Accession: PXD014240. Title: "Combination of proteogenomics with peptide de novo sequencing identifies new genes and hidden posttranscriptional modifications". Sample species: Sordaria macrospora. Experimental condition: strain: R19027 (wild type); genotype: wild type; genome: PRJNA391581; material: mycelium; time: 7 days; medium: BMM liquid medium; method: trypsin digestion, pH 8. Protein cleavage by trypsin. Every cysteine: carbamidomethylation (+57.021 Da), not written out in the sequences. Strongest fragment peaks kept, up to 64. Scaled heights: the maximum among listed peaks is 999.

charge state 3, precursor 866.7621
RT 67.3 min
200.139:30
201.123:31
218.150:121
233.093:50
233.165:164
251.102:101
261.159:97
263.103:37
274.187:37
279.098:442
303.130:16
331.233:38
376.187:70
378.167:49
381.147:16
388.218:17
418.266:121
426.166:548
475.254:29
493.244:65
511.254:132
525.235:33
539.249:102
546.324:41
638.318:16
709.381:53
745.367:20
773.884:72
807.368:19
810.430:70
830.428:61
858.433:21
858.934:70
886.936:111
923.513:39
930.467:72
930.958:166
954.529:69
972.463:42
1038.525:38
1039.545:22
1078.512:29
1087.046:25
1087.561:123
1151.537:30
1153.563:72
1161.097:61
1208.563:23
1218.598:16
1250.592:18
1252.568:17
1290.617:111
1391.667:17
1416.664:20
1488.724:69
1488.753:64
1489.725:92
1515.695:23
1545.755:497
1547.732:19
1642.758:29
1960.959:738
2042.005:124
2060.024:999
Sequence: YDFIVTSGGIGPTHDDITYQSIAK (99%)
Calculated monoisotopic mass: 2597.2649 Da
Bonds covered: 19 of 23
Protein: MoaB/Mog domain-containing protein (SMACR_09274, A0A8S8ZH58)
Position in protein: 36-59
Taxon: Sordaria macrospora
Neutral mass: 2597.264 Da
Stretches of unproven order: Y1-D2, G9-I10, A23-K24
Peak assignments: 200.139 y2-H2O, 201.123 y2-NH3, 218.150 y2, 233.165 FI-CO internal, 251.102 a2, 261.159 FI internal, 263.103 DF internal, 279.098 b2, 303.130 TSGG internal, 331.233 y3, 376.187 DFI internal, 418.266 y4, 426.166 b3, 475.254 DFIV internal, 511.254 y9-NH3²⁺, 539.249 b4, 546.324 y5, 638.318 b5, 709.381 y6, 810.430 y7, 858.433 y16²⁺, 886.936 y17²⁺, 923.513 y8, 930.467 y18²⁺, 972.463 y19-NH3²⁺, 1087.046 y21²⁺, 1153.563 y10, 1290.617 y11, 1391.667 y12, 1488.724 y13, 1489.725 y13 isotope, 1545.755 y14, 1960.959 y19, 2042.005 y20-H2O, 2060.024 y20